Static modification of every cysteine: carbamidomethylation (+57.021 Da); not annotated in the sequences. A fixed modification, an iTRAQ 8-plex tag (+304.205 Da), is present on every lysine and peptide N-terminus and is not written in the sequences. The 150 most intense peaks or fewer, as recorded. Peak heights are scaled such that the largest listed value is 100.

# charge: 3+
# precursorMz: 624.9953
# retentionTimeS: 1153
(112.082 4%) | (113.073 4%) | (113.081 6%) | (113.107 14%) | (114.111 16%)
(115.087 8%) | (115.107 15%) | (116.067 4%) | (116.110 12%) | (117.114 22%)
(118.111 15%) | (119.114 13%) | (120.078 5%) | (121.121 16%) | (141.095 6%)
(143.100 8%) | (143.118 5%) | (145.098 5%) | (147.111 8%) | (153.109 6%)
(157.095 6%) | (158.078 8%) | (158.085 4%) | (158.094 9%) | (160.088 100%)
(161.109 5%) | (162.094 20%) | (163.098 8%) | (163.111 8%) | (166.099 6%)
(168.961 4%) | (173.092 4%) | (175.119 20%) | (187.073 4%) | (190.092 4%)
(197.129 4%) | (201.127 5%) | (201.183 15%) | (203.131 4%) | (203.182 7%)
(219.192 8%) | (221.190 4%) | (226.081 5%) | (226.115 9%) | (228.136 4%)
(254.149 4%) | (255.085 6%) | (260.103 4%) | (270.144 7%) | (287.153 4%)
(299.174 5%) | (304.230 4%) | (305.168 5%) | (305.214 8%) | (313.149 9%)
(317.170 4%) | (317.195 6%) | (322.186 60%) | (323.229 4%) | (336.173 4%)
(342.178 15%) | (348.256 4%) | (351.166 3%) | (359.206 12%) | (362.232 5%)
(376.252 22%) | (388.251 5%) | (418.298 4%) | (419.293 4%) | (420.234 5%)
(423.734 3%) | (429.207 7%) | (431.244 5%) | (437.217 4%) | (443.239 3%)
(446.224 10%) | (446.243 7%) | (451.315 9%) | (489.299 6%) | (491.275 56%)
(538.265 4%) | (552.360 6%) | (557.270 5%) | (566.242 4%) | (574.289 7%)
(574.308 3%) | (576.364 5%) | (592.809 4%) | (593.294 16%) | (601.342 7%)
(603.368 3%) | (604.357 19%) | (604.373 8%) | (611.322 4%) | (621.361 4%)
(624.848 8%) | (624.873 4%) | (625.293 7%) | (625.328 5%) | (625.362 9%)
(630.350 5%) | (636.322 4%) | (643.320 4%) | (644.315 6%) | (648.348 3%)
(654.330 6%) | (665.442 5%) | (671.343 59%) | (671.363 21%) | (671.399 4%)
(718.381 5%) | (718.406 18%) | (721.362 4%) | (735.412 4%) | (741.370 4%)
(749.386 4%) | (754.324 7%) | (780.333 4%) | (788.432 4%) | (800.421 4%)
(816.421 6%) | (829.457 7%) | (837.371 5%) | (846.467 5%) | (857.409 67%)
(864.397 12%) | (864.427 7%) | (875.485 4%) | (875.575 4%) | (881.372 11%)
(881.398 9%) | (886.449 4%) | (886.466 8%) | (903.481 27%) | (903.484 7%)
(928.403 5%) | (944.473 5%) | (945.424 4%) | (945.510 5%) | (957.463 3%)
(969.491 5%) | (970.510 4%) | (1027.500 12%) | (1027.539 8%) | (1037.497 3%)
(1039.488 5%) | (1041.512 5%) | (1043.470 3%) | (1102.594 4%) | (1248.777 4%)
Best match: ADLNQGIGEPQSPSR (0.99)
Calculated mass: 1871.9644 Da | Backbone bonds with an ion: 12 of 14 | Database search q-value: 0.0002 | Protein: EF-hand domain-containing protein D2 (Efhd2, Q9D8Y0) | Species: Mus musculus | Neutral mass: 1871.964 Da
Fragment annotation:
| m/z | ion |
|---|---|
| 175.119 | y1 |
| 359.206 | y3 |
| 446.243 | y4 |
| 574.289 | y5 |
| 671.343 | y6 |
| 336.173 | y6^2 |
| 857.409 | y8 |
| 429.207 | y8^2 |
| 970.510 | y9 |
| 1027.500 | y10 |
| 376.252 | b1 |
| 491.275 | b2 |
| 604.357 | b3 |
| 718.406 | b4 |
| 846.467 | b5 |
| 903.484 | b6 |
| 158.094 | y1-NH3 |
| 342.178 | y3-NH3 |
| 557.270 | y5-NH3 |
| 654.330 | y6-NH3 |
| 886.449 | b6-NH3 |
| 348.256 | a1 |
| 576.364 | a3 |
| 875.485 | a6 |
| 313.149 | internal PQS |
| 305.214 | intact tag |
| 113.107 | reporter |
| 114.111 | reporter |
| 115.107 | reporter |
| 116.110 | reporter |
| 117.114 | reporter |
| 118.111 | reporter |
| 119.114 | reporter |
| 121.121 | reporter |

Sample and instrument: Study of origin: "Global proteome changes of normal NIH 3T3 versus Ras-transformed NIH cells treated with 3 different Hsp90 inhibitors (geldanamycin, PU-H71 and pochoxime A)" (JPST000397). Organism of origin: Mus musculus. Experimental condition: material: cultured fibroblast cells; time: 24 h treatment; medium: DMEM with 10% fetal bovine serum; mixed in run: normal NIH-3T3 and Ras-transformed NIH-3T3 cells treated with vehicle (DMSO), geldanamycin, PU-H71 or pochoxime A. Digestion enzyme: trypsin. Instrument for these spectra: TripleTOF 5600.